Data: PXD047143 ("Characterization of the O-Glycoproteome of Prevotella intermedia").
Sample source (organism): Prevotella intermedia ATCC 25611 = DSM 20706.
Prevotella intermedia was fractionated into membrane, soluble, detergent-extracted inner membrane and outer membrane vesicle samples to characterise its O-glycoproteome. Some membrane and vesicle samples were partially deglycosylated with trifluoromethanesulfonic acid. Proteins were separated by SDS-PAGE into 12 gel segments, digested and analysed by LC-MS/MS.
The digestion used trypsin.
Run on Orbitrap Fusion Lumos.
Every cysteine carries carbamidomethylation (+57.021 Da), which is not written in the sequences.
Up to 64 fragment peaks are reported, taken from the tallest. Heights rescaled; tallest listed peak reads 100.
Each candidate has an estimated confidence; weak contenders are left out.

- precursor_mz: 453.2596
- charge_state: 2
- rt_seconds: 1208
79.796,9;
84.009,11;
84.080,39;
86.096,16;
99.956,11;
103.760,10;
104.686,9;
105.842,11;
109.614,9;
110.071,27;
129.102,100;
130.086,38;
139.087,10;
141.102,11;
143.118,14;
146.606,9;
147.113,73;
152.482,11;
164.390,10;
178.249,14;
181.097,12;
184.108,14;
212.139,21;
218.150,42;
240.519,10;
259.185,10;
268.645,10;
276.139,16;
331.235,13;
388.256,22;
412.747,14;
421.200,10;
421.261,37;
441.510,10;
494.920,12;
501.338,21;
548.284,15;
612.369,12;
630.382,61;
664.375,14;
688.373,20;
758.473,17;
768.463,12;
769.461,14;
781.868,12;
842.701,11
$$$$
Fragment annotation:
| m/z | ion |
|---|---|
| 147.113 | y1 |
| 218.150 | y2 |
| 331.235 | y3 |
| 388.256 | y4 |
| 501.338 | y5 |
| 630.382 | y6 |
| 758.473 | y7 |
| 276.139 | b2 |
| 688.373 | b6 |
| 129.102 | y1-H2O |
| 130.086 | y1-NH3 |
| 612.369 | y6-H2O |
| 212.139 | b2-CH4SO |
| 421.261 | prec-CH4SO^2+ |
| 84.080 | imm K-NH3 |
| 86.096 | imm L/I |
Candidate sequences:
* M[Oxidation]KELGLAK, probability 99%
Calculated mass: 904.5052 Da